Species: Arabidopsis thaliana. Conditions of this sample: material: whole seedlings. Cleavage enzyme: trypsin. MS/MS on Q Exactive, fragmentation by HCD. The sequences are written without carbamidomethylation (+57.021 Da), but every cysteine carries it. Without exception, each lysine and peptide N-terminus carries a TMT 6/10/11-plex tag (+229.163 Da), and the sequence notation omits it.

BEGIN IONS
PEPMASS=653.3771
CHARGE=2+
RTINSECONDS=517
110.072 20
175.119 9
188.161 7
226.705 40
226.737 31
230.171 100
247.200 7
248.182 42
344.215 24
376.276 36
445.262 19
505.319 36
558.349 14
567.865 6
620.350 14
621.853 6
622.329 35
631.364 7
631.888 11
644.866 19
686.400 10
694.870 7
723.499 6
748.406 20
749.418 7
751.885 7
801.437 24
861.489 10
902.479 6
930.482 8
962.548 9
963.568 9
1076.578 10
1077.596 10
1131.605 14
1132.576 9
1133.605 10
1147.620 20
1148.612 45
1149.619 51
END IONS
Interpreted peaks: 376.276: y1 +K, 505.319: y2 +E, 620.350: y3 +D, 748.406: y4 +Q, 861.489: y5 +I, 962.548: y6 +T, 344.215: b1 +N, 445.262: b2 +T, 558.349: b3 +I, 686.400: b4 +Q, 801.437: b5 +D, 930.482: b6 +E, 902.479: a6, 644.866: prec-NH3^2+, 230.171: tag ion, 749.418: y4 isotope, 963.568: y6 isotope
Top hit: NTIQDEK 0.90
Monoisotopic mass: 1304.7342 Da | Mass error: +4.2 ppm | Intensity explained: 47% | Bonds covered: 6 of 6 | Stretches of unproven order: none